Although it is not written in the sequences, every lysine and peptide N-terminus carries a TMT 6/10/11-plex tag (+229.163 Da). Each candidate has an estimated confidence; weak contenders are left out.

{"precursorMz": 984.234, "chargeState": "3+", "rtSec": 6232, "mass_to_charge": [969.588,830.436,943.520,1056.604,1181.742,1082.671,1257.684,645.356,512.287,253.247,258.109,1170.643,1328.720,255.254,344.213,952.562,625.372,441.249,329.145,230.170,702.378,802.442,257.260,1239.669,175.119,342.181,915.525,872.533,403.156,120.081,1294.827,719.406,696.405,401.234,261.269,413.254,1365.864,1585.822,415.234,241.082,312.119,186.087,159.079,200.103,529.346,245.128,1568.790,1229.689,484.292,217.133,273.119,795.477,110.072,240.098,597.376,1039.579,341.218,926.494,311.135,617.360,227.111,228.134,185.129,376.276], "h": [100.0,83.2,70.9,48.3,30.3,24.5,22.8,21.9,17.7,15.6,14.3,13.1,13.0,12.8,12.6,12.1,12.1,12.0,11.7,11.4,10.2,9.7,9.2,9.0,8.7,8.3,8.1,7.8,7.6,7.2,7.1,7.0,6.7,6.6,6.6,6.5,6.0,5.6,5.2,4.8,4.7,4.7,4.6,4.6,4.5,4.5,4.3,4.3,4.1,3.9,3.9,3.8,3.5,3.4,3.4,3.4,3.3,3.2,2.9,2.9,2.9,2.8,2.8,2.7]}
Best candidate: NGPFGQIINSAQEAIVLPPFVAIAVR [almost certain, 99%]
Matched intensity: 87%; Bond coverage: 18 of 25; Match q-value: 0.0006; Stretches of unproven order: P3-F4, Q12-E13, P19-V21, A22-V25
Annotation:
120.081: imm(F)
175.119: y1
185.129: internal AI
186.087: internal GQ
200.103: internal AQ
217.133: internal PF-CO
228.134: internal IN
230.170: cleaved tag
240.098: internal QE-H2O
245.128: internal PF
258.109: internal QE
273.119: internal NSA
311.135: internal AQE-H2O
329.145: internal AQE
341.218: internal IIN
342.181: internal PPF
344.213: b1
401.234: b2
415.234: internal PFVA
441.249: internal PPFV
512.287: internal PPFVA
529.346: y5
617.360: a4
625.372: internal PPFVAI
645.356: b4
702.378: b5
802.442: a6
830.436: b6
872.533: y8
915.525: a7
926.494: b7-NH3
943.520: b7
952.562: y9-NH3
969.588: y9
1039.579: b8-NH3
1056.604: b8
1082.671: y10
1170.643: b9
1181.742: y11
1229.689: a10
1239.669: b10-H2O
1257.684: b10
1294.827: y12
1328.720: b11
1365.864: y13
1568.790: b13-NH3
1585.822: b13

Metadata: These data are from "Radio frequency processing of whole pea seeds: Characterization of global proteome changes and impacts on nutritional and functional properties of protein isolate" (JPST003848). The sample under study is from Lathyrus oleraceus subsp. oleraceus. Experimental condition: material: seed protein isolate. Digest: trypsin. The measurements were made on Q Exactive.